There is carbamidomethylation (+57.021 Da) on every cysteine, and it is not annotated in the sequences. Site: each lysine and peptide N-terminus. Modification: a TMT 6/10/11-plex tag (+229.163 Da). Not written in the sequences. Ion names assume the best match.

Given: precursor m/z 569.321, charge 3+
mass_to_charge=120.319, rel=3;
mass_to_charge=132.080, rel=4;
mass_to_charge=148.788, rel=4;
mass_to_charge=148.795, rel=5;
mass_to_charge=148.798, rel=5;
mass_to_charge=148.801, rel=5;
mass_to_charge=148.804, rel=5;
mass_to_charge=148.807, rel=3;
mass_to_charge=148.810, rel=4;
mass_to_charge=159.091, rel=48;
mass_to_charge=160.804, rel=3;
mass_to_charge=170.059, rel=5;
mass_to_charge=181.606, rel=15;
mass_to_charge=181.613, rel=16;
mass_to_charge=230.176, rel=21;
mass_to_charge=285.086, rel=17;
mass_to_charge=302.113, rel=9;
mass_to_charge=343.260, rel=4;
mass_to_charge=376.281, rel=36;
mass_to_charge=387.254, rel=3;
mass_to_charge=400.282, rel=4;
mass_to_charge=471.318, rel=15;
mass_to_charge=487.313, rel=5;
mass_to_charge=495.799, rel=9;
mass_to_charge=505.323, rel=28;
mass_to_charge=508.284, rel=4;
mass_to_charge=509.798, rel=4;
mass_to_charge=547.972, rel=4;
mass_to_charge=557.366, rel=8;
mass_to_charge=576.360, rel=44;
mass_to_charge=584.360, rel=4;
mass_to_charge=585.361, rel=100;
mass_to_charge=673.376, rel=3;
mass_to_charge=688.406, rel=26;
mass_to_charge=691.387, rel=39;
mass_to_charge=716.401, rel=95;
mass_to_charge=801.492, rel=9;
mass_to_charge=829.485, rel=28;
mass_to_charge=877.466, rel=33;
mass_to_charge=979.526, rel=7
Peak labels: y1 = 376.281, y2 = 505.323, y3 = 576.360, y4 = 691.387, y5 = 877.466, b1 = 343.260, b2 = 400.282, b3 = 471.318, b4 = 585.361, b5 = 716.401, b6 = 829.485, y2-H2O = 487.313, y4-H2O = 673.376, a4 = 557.366, a5 = 688.406, a6 = 801.492, imm W = 159.091
Putative IDs:
1. IGANMIWDAEK, probability 99%
Elemental formula: C71[13C]8H126N16[15N]2O21S; Calculated mass: 1704.9275 Da; Share of listed intensity explained: 77%; Organism: Escherichia coli; Observed mass: 1704.941 Da

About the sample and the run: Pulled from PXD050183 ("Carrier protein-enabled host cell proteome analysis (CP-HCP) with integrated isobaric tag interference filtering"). The sample was obtained from Escherichia coli. Conditions of this sample: strain: DH5-alpha; material: cell lysate digest; medium: LB broth. Proteins were proteolysed with trypsin. Instrument and fragmentation method: Orbitrap Fusion, HCD.